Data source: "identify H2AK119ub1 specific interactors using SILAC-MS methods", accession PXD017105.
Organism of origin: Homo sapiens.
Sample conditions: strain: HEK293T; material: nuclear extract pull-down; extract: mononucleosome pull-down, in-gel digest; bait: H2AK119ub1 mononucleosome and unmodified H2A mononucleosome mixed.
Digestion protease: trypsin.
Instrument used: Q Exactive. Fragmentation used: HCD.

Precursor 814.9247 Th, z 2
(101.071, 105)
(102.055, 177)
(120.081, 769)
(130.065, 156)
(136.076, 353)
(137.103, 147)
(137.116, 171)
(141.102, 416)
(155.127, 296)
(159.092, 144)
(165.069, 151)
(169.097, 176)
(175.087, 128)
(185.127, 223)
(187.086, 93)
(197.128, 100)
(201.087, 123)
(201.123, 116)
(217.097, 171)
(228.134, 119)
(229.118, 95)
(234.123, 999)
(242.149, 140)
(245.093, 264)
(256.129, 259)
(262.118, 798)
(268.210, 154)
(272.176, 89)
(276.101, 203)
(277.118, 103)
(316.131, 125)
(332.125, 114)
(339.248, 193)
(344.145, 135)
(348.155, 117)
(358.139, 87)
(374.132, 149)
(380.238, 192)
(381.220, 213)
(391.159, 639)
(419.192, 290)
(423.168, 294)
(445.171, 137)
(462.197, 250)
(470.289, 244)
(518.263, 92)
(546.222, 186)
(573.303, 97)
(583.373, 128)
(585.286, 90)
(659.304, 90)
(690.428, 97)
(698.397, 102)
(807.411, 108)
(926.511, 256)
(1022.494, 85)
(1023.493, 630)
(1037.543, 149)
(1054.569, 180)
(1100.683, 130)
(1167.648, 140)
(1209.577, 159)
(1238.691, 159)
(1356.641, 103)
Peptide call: NFEALQIDDIMAIK[Label:13C(6)15N(2)], 0.99
Modified residues: a heavy SILAC label on K14; Calculated monoisotopic mass: 1627.8371 Da; Cleavages seen: 11 of 13; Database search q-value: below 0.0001; Protein match: HMG box transcription factor BBX (BBX, Q8WY36); Protein positions: 372-385; Precursor neutral mass: 1627.835 Da
Annotated peaks: a2 = 234.12, b2 = 262.12, imm F = 120.08, b3 = 391.16, y1 = 155.13, b2-17 = 245.09, y8 = 926.51, b4 = 462.20, y4 = 470.29, AL internal = 185.13, y3 = 339.25, y9 = 1054.57, imm E = 102.06, y1-18 = 137.12, y11 = 1238.69, y2 = 268.21, y9-17 = 1037.54, b3-17 = 374.13, y10 = 1167.65, LQ internal = 242.15, b4-17 = 445.17, IDD internal = 344.15, y5 = 583.37, EA internal = 201.09, FEA internal = 348.16, ID-28 internal = 201.12, imm Q = 101.07, FE internal = 277.12, y6 = 698.40, ID internal = 229.12